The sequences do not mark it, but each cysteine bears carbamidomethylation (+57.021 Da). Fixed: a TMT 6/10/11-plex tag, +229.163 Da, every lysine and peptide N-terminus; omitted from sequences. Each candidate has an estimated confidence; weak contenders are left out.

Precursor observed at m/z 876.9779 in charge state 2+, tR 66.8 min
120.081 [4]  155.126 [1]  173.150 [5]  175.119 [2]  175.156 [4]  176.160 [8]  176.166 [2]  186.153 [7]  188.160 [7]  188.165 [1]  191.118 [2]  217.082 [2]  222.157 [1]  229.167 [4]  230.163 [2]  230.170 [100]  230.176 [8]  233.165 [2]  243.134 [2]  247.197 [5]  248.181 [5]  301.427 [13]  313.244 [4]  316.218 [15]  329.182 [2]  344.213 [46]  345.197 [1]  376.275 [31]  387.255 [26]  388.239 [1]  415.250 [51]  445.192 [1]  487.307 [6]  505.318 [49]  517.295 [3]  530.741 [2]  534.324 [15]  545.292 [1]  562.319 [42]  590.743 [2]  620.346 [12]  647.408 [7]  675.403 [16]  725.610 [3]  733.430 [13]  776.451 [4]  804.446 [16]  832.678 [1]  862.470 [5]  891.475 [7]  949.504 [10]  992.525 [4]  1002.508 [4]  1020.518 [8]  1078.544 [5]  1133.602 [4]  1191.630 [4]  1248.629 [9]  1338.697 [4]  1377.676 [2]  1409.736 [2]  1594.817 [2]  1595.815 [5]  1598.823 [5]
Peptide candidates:
1. NAFLESELDEK | confident, 99%
Modifications: only the fixed ones | Monoisotopic mass: 1751.9347 Da | Bonds covered: 10 of 10 | Observed mass: 1751.941 Da
Fragment annotation:
* 120.081 = immonium F
* 217.082 = internal ES
* 230.170 = cleaved tag
* 243.134 = internal LE
* 316.218 = a1
* 344.213 = b1
* 376.275 = y1
* 387.255 = a2
* 415.250 = b2
* 445.192 = internal SELD
* 487.307 = y2-H2O
* 505.318 = y2
* 534.324 = a3
* 545.292 = b3-NH3
* 562.319 = b3
* 620.346 = y3
* 647.408 = a4
* 675.403 = b4
* 733.430 = y4
* 776.451 = a5
* 804.446 = b5
* 862.470 = y5
* 891.475 = b6
* 949.504 = y6
* 992.525 = a7
* 1002.508 = b7-H2O
* 1020.518 = b7
* 1078.544 = y7
* 1133.602 = b8
* 1191.630 = y8
* 1248.629 = b9
* 1338.697 = y9
* 1377.676 = b10
* 1409.736 = y10

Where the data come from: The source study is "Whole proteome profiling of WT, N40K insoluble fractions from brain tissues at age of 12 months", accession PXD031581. Source organism: Mus musculus. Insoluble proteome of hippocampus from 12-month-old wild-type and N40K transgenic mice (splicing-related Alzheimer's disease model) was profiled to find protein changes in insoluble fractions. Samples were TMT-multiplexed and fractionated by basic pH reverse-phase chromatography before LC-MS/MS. The sample: run type: fraction series; material: hippocampus; time: 12 months of age; extract: RIPA-insoluble fraction (8 M urea, 2% SDS); tmt mix: wild type and N40K transgenic; fraction: 35. Peptides were generated by digestion with trypsin. The fragmentation method was HCD, and the measurements were made on Q Exactive HF.